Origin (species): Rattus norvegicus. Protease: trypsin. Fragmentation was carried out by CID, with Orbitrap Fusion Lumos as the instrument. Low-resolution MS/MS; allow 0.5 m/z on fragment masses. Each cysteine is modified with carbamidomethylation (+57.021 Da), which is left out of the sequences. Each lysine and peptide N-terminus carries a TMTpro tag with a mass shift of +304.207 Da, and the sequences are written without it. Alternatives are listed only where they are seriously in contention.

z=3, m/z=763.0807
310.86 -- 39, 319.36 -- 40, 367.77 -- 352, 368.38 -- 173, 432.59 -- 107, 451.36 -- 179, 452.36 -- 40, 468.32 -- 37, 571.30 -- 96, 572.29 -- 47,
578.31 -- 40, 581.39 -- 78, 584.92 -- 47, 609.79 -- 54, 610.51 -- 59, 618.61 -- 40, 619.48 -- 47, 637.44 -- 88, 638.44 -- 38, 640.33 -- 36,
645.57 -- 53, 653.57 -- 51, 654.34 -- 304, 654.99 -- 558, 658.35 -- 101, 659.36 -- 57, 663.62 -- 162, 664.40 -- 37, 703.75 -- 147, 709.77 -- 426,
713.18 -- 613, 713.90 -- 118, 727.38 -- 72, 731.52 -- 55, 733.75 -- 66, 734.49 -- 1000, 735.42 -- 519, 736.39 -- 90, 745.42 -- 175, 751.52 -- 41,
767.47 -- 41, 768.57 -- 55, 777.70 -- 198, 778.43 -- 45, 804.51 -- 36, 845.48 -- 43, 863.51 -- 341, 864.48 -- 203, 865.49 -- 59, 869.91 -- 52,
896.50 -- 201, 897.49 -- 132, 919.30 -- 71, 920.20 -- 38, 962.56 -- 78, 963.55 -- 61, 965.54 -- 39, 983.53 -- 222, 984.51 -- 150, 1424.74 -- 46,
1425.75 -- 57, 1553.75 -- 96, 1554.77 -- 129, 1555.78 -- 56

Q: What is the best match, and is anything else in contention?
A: YLWESPSSAVEPWK (near certain)

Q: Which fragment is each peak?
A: y1+ (451.36); y2+ (637.44); y2++ (319.36); y3+ (734.49); y3++ (367.77); y4+ (863.51); y4++ (432.59); y5+ (962.56); b1+ (468.32); b2+ (581.39); b3+ (767.47); b4+ (896.50); b5+ (983.53); b9++ (663.62); b10+ (1424.74); b10++ (713.18); b11+ (1553.75); b11++ (777.70); b5-H2O+ (965.54); b9-H2O++ (654.34); b10-H2O++ (703.75); b11-H2O++ (768.57); y1+ isotope (452.36); y2+ isotope (638.44); y3+ isotope (735.42); y4+ isotope (864.48); b4+ isotope (897.49); y5+ isotope (963.55); b5+ isotope (984.51)

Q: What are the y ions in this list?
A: y1, y2, y3, y4 and y5.

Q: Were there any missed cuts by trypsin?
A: No site was missed.